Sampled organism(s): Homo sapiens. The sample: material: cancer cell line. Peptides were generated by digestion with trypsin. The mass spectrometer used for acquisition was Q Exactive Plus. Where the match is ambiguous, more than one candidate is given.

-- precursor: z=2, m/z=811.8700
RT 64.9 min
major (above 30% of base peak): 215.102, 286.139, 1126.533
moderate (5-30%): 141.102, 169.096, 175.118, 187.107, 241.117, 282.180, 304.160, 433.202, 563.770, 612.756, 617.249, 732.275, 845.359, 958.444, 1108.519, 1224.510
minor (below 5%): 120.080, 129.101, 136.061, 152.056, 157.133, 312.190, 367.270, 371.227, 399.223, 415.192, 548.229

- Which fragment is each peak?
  {"175.118": "y_1", "304.160": "y_2", "433.202": "y_3", "548.229": "y_4", "1224.510": "y_10", "612.756": "y_10^2", "215.102": "b_2", "286.139": "b_3", "399.223": "b_4", "415.192": "y_3-18", "617.249": "y_5-98", "732.275": "y_6-98", "845.359": "y_7-98", "958.444": "y_8-98", "1126.533": "y_10-98", "563.770": "y_10-98^2", "187.107": "a_2", "371.227": "a_4", "141.102": "internal PA-28", "169.096": "internal PA", "282.180": "internal ALP"}

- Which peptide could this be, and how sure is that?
  - DVALPALLDS[+79.9663]DEER [confident, 99%]